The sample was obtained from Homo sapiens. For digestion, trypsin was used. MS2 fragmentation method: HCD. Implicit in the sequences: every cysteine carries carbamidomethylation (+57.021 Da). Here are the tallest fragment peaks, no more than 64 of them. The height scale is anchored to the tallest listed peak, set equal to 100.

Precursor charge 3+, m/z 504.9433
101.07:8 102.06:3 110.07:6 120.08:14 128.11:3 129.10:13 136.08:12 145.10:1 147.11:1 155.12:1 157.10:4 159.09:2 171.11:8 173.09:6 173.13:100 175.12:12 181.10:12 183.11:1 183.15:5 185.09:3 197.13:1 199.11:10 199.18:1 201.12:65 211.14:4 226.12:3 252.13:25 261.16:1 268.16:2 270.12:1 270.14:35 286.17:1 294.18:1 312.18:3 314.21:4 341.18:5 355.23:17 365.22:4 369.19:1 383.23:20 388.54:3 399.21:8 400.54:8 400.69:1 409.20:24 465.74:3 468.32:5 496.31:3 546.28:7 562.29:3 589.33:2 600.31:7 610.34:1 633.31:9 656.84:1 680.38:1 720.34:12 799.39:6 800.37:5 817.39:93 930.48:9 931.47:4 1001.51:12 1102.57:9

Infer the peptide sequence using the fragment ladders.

Since the precursor at m/z 504.9433 has charge 3+, its neutral mass is 1511.808 Da.

Here is the y series, read from the C-terminus and starting from water plus a proton (19.018):
y1 175.12: +156.10 = R
y2 312.18: +137.06 = H
y3 399.21: +87.03 = S
y4 546.28: +147.07 = F
y5 633.31: +87.03 = S
y6 720.34: +87.03 = S
y7 817.39: +97.05 = P
y8 930.48: +113.09 = L/I
y9 1001.51: +71.03 = A
y10 1102.57: +101.06 = T
Gap between the last y ion and the whole peptide (MH+): 410.25 = a stretch that the mass alone does not identify

Reading from the N-terminal end, the b series starts at a proton (1.007):
b2 201.12: +200.11 = a gap that fits L/I + S, or T + V (order open)
b3 314.21: +113.09 = L/I

Joining the ladders at b 314.21 and y 1102.57: 97.04 = P

So far the sequence reads (200.11 Da)LPTALPSSFSHR, with masses in place of the unread parts. Each L may be isoleucine.

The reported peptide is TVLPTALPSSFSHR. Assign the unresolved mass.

The gap of 200.11 is TV, calculated 200.116.
The whole peptide comes to 1511.810 Da, against 1511.808 measured.

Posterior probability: 99%
Peak identities:
mz,ion
175.12,y1
312.18,y2
399.21,y3
546.28,y4
633.31,y5
720.34,y6
817.39,y7
409.20,y7++
930.48,y8
465.74,y8++
1001.51,y9
1102.57,y10
600.31,y11++
400.54,y11+++
201.12,b2
314.21,b3
799.39,y7-H2O
800.37,y7-NH3
400.69,y7-NH3++
183.11,b2-H2O
173.13,a2
145.10,internal TA-CO
157.10,internal PS-CO
171.11,internal PT-CO
173.09,internal TA
181.10,internal PT-H2O
183.15,internal LP-CO
185.09,internal PS
199.11,internal PT
211.14,internal LP
252.13,internal PTA-H2O
270.14,internal PTA
286.17,internal TAL
383.23,internal LPTA
110.07,H immonium
120.08,F immonium